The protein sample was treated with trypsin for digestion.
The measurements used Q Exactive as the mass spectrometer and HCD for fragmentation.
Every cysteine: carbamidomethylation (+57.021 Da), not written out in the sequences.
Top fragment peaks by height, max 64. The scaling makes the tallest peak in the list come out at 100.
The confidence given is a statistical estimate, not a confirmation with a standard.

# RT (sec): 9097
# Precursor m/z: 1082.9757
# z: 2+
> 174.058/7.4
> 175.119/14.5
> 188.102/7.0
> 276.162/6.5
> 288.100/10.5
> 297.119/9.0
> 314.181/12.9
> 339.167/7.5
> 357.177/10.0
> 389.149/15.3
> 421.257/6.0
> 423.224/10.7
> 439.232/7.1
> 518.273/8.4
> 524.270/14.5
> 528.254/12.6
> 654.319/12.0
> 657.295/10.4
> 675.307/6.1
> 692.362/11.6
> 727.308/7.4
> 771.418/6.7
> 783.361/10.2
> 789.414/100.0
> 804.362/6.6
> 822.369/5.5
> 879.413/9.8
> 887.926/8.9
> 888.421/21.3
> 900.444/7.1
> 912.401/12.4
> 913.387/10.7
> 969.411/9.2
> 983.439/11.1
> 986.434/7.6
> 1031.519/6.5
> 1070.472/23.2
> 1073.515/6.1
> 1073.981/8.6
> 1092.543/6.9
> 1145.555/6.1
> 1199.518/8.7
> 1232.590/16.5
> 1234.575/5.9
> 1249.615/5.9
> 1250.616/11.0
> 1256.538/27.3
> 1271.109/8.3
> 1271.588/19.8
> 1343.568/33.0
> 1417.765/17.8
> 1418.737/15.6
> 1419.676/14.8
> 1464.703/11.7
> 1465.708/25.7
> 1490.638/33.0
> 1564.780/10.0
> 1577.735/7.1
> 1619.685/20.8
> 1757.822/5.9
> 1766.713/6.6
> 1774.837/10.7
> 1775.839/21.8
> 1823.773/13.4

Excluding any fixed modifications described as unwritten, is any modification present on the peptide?
Modifications to report: none.

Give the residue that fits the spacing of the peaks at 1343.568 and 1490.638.
Observed difference: 147.070. Matching residue: phenylalanine (F). Residue mass: 147.068.

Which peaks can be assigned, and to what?
y1 +R (175.119), y2 +T (276.162), y3 +Y (439.232), y5 +SQ (654.319), y6 +E (783.361), y7 +E (912.401), y8 +A (983.439), y9 +S (1070.472), y10 +E (1199.518), y11 +G (1256.538), y12 +S (1343.568), y13 +F (1490.638), y14 +E (1619.685), y16 +GF (1823.773), b8 (675.307), b9 +F (822.369), b7-H2O (528.254), b8-H2O (657.295), b9-H2O (804.362)

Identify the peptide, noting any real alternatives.
GGGGLGFEFSGESAEESQYTR, probability 0.99

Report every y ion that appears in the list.
y1, y2, y3, y5, y6, y7, y8, y9, y10, y11, y12, y13, y14 and y16.

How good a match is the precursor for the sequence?
That is an error of +1.1 ppm, since the calculated m/z is 1082.9745.

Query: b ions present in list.
b8 and b9.